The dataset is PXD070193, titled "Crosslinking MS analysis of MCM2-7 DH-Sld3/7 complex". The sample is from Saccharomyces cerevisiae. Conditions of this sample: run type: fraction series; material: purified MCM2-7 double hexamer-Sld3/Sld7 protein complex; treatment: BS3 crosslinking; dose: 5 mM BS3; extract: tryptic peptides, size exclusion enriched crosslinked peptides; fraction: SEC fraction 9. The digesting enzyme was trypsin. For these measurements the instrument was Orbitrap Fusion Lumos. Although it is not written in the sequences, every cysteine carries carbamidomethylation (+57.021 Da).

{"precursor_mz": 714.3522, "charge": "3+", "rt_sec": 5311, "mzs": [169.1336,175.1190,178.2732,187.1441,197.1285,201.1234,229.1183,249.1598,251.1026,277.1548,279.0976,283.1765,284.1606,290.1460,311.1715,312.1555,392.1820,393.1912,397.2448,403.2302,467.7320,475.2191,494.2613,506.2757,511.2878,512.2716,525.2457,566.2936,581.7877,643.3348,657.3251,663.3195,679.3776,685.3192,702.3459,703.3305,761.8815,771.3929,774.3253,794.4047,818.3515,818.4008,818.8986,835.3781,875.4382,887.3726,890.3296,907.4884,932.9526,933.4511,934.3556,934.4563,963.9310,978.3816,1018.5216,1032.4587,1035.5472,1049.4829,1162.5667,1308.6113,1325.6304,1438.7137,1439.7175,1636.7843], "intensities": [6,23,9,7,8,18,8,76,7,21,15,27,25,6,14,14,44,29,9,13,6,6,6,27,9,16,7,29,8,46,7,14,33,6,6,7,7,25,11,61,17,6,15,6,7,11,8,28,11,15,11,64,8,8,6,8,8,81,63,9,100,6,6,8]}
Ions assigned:
ion	m/z
y1+	175.1190
y3+	393.1912
y4+	506.2757
y5+	643.3348
y6+	771.3929
y7+	934.4563
y7++	467.7320
y8+	1049.4829
y8++	525.2457
y9+	1162.5667
y9++	581.7877
y10+	1325.6304
y10++	663.3195
y11+	1438.7137
y13+	1636.7843
y13++	818.8986
y14++	875.4382
y15++	932.9526
b2+	277.1548
b3+	392.1820
b6+	703.3305
y8-NH3+	1032.4587
y10-NH3+	1308.6113
b6-H2O+	685.3192
a2+	249.1598
int(LS)	201.1234
int(DL)	229.1183
int(YD-CO)	251.1026
int(YD)	279.0976
int(LN[Ammonia-loss]T)	312.1555
int(N[Ammonia-loss]TIY)	475.2191
y15++ 13C	933.4511
y11+ 13C	1439.7175
Call: IYDLN[Ammonia-loss]TIYIDYQHLSMR
Estimated confidence: 65%